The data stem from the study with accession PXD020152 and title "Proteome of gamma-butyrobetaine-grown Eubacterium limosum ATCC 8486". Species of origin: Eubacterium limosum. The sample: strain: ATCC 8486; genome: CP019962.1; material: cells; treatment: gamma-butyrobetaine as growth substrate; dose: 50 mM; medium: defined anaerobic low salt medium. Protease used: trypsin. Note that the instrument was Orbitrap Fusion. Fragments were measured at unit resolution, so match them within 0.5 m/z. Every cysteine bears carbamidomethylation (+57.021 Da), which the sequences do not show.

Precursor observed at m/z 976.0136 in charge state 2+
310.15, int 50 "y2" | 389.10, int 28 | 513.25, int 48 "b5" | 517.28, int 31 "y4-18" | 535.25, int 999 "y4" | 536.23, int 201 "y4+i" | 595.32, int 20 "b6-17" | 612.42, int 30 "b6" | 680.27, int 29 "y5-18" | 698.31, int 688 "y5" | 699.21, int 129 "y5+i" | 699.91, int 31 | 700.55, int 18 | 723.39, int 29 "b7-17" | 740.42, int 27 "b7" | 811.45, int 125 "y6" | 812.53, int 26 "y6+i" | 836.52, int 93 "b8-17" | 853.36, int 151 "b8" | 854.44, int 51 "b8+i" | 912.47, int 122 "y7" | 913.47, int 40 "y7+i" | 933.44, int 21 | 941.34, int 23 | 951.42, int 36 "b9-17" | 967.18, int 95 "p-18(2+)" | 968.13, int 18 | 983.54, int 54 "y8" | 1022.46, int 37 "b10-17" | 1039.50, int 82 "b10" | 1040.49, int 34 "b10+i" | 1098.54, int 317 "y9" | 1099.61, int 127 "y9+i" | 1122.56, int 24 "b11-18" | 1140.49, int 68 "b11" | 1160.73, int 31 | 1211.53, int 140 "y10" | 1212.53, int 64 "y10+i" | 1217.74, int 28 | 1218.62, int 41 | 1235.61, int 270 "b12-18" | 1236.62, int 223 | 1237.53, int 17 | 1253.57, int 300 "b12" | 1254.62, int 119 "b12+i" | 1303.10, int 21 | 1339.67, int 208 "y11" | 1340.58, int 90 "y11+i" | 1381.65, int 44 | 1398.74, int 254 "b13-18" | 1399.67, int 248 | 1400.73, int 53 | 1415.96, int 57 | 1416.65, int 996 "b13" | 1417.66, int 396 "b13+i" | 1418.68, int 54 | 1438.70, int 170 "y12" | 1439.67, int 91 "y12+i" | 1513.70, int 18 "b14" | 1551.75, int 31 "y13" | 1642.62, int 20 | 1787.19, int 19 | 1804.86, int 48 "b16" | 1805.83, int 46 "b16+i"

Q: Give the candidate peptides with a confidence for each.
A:
#1 GNIDIVQLDATLYPQYK	99%

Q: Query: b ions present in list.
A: b5, b6, b7, b8, b10, b11, b12, b13, b14 and b16.